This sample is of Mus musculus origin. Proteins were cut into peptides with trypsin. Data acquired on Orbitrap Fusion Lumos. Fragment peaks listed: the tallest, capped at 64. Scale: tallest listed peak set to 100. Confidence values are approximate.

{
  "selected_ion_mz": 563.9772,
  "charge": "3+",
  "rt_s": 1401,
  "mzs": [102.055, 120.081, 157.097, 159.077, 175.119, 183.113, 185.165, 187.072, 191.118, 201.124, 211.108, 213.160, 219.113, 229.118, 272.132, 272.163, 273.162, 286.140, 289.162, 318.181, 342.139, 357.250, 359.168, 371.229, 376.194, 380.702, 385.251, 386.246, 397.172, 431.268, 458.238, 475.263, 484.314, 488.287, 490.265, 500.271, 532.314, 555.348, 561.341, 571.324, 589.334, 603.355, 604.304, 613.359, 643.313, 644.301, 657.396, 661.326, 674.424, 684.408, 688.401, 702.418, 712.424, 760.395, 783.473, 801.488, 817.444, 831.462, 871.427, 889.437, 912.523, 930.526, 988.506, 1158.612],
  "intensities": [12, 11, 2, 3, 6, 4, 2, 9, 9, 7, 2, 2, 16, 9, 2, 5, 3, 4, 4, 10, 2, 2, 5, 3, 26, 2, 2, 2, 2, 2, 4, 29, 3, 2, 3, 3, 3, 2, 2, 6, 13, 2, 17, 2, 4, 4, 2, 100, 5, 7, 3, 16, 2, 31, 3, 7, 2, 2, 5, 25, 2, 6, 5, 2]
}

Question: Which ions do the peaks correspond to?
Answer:
  175.12 y1 +R
  289.16 y2 +N
  376.19 y3 +S
  475.26 y4 +V
  604.30 y5 +E
  661.33 y6 +G
  760.40 y7 +V
  380.70 y7++
  889.44 y8 +E
  988.51 y9 +V
  1158.61 y11 +GL
  219.11 b2 +FA
  318.18 b3 +V
  431.27 b4 +L
  532.31 b5 +T
  589.33 b6 +G
  702.42 b7 +L
  801.49 b8 +V
  930.53 b9 +E
  272.13 y2-NH3
  359.17 y3-NH3
  458.24 y4-NH3
  643.31 y6-H2O
  644.30 y6-NH3
  871.43 y8-H2O
  571.32 b6-H2O
  684.41 b7-H2O
  783.47 b8-H2O
  912.52 b9-H2O
  191.12 a2
  561.34 a6
  674.42 a7
  157.10 int. VG
  159.08 int. TG
  185.17 int. VL-CO
  187.07 int. GE
  201.12 int. VE-CO
  211.11 int. VE-H2O
  213.16 int. VL
  229.12 int. VE
  272.16 int. LTG
  286.14 int. EVG
  371.23 int. VLTG
  102.06 imm E
  120.08 imm F

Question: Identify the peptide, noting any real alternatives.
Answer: FAVLTGLVEVGEVSNR (very high)

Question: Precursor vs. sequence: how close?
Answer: The expected m/z is 563.9772, making the error 0.0 ppm.

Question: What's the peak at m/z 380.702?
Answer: The peak at m/z 380.702 comes from y7++, that is, the last 7 residues (VGEVSNR), charge 2+.

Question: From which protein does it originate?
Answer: Lipopolysaccharide-responsive and beige-like anchor protein (Lrba, Q9ESE1), residues 48 to 63.